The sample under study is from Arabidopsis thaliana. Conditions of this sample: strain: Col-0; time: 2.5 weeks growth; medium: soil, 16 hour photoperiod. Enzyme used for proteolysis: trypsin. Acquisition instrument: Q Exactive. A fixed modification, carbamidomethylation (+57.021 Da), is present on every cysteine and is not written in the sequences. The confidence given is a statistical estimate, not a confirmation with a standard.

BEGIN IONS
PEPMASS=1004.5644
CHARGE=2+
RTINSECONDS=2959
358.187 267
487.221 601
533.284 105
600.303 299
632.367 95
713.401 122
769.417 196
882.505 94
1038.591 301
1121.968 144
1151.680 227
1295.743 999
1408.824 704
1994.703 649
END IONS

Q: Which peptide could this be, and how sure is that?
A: [Gln->pyro-Glu]-QFVEILGSLGVIHVETVGK 99%

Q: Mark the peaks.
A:
| m/z | ion |
|---|---|
| 1295.743 | y13 |
| 1408.824 | y14 |
| 487.221 | b4 |
| 1038.591 | y10 |
| 600.303 | b5 |
| 1151.680 | y11 |
| 769.417 | y7 |
| 713.401 | b6 |
| 533.284 | y5 |
| 632.367 | y6 |
| 882.505 | y8 |